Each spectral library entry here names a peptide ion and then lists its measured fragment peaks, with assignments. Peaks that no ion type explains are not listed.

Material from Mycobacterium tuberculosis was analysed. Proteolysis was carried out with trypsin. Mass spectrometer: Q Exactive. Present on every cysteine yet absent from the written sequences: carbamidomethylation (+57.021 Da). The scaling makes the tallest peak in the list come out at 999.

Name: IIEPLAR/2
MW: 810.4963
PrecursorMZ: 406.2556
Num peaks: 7
158.092 178 y1-NH3
175.118 999 y1
199.181 599 a2
246.154 146 y2
456.299 642 y4
585.327 542 y5
698.429 220 y6
Chance of being right: 0.95
Other possibilities: ILEPIAR 0.05

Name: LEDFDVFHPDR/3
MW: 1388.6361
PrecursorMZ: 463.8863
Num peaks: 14
102.055 173 E immonium
110.072 458 H immonium
120.082 999 F immonium
175.119 511 y1
215.139 340 a2
235.109 342 int. DF-CO
245.076 70 int. ED
263.102 249 int. DF
370.177 89 y3-NH3
387.196 406 y3
524.249 135 y4
671.324 225 y5
770.390 90 y6
885.405 92 y7
Chance of being right: 0.99

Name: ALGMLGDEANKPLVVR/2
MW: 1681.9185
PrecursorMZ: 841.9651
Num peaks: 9
157.134 284 a2
175.118 362 y1
242.149 996 b3
274.184 256 y2
373.192 483 b4
583.385 875 y5
896.568 486 y8
1140.650 289 y10
1197.667 999 y11
Chance of being right: 0.99